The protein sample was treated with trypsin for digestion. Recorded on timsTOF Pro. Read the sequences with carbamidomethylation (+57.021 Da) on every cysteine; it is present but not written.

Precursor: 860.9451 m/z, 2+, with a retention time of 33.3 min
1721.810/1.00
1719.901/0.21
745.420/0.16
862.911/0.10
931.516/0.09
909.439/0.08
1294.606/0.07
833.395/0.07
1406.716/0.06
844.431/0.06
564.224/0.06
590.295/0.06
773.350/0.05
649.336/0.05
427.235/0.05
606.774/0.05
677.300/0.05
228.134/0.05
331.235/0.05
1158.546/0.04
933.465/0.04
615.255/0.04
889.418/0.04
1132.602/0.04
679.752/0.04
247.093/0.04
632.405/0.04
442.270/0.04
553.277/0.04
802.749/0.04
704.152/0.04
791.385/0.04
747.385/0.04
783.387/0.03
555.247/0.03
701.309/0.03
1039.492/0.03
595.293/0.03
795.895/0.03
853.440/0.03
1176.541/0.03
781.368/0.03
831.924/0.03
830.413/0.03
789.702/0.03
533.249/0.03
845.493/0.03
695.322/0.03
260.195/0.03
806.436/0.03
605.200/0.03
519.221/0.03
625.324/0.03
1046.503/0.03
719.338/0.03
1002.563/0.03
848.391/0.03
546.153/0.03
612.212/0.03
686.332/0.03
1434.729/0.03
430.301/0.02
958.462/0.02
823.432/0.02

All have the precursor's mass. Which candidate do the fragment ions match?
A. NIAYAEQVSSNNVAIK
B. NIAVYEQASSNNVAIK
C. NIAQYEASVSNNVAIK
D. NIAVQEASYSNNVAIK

C.

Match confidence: confident, 99%
Ion assignments: y7 745.420; y9 931.516; b5 590.295; b7-NH3 773.350; b4 427.235; b2 228.134; y3 331.235; y14 2+ 747.385; y2 260.195; b6 719.338; y10 1002.563; y4 430.301; b9-H2O 958.462